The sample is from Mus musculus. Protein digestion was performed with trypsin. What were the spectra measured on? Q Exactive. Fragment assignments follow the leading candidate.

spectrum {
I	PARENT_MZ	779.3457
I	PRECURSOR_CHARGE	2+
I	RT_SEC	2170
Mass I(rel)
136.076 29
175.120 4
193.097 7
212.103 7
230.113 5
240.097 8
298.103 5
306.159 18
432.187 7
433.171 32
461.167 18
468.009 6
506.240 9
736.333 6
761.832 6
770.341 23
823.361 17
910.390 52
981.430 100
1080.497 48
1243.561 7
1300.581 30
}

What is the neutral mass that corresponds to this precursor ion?
1556.677 Da [(m/z − 1.00728) × 2].

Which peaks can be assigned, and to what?
* 136.08 = Y immonium
* 175.12 = y1
* 230.11 = a2
* 240.10 = b2-H2O
* 298.10 = b3-NH3
* 306.16 = y2
* 461.17 = b4-NH3
* 506.24 = y4
* 736.33 = y6
* 770.34 = precursor-H2O++
* 823.36 = y7
* 910.39 = y8
* 981.43 = y9
* 1080.50 = y10
* 1243.56 = y11
* 1300.58 = y12

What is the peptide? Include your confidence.
QEGYVASSTEAEMR
Estimated probability: 99%
Next best: none in contention